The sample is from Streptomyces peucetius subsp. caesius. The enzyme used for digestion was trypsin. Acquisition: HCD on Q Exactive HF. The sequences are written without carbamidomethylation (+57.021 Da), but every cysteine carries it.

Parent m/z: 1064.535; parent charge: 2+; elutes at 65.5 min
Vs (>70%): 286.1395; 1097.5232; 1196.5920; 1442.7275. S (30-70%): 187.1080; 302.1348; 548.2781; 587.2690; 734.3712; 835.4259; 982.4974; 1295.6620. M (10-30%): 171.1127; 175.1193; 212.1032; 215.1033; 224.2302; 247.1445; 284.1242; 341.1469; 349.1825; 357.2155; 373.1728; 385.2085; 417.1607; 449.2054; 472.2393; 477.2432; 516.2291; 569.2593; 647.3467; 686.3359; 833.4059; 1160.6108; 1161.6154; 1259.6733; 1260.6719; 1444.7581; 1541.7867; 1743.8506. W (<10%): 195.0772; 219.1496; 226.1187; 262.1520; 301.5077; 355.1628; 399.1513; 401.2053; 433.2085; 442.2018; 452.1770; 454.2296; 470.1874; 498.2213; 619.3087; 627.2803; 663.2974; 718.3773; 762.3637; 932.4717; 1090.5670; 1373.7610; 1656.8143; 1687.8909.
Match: AVDVSDVFVVDFTSVAQSSR
Confidence in the match: almost certain
PTMs: none | Elemental formula: C93H146N24O33 | Residues the ladder does not order: A1-V2
Fragment assignments: 175.1193 (y1 +R), 262.1520 (y2 +S), 349.1825 (y3 +S), 477.2432 (y4 +Q), 548.2781 (y5 +A), 647.3467 (y6 +V), 734.3712 (y7 +S), 835.4259 (y8 +T), 982.4974 (y9 +F), 1097.5232 (y10 +D), 1196.5920 (y11 +V), 1295.6620 (y12 +V), 1442.7275 (y13 +F), 1541.7867 (y14 +V), 1656.8143 (y15 +D), 1743.8506 (y16 +S), 171.1127 (b2 +AV), 286.1395 (b3 +D), 385.2085 (b4 +V), 472.2393 (b5 +S), 587.2690 (b6 +D), 686.3359 (b7 +V), 833.4059 (b8 +F), 932.4717 (b9 +V), 454.2296 (b5-H2O), 569.2593 (b6-H2O), 357.2155 (a4), 187.1080 (VS internal), 215.1033 (VD internal), 219.1496 (VF-CO internal), 247.1445 (VF internal), 284.1242 (DVS-H2O internal), 302.1348 (DVS internal), 401.2053 (VDVS internal), 417.1607 (DVSD internal), 449.2054 (SDVF internal)